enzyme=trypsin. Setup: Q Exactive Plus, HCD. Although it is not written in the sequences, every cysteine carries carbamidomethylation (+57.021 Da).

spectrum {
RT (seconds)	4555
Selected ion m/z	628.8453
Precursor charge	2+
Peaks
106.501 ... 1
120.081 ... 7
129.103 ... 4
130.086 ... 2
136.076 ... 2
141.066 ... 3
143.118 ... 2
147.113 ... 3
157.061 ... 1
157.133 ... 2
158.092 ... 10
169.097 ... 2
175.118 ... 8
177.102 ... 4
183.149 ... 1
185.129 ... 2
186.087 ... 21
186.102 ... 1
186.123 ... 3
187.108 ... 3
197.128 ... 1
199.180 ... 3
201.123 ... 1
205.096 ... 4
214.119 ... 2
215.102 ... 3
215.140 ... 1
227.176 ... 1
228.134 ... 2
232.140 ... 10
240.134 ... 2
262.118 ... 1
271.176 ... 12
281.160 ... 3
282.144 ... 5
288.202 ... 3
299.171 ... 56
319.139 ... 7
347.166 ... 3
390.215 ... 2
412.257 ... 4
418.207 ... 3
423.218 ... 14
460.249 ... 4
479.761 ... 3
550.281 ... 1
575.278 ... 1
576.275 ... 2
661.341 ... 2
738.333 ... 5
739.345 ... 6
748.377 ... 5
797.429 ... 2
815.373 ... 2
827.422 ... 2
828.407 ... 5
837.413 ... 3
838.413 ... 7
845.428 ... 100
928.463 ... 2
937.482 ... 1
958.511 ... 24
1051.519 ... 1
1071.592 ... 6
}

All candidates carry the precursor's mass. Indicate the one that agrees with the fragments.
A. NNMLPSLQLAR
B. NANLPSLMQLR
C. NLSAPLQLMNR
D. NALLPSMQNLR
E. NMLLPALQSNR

D, namely NALLPSMQNLR. Matched ions (b and y): 1 for A, 4 for B, 3 for C, 12 for D and 1 for E.

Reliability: very high
Fragment matches: 845.428 -> y7+, 299.171 -> b3+, 958.511 -> y8+, 186.087 -> b2+, 423.218 -> y7++, 271.176 -> a3+, 158.092 -> a2+, 175.118 -> y1+, 838.413 -> b8-NH3+, 1071.592 -> y9+, 282.144 -> b3-NH3+, 748.377 -> y6+, 828.407 -> y7-NH3+, 412.257 -> b4+, 199.180 -> int LL-CO, 288.202 -> y2+, 281.160 -> b3-H2O+, 479.761 -> y8++, 157.133 -> int AL-CO, 661.341 -> y5+, 185.129 -> int AL, 827.422 -> y7-H2O+, 228.134 -> int NL, 227.176 -> int LL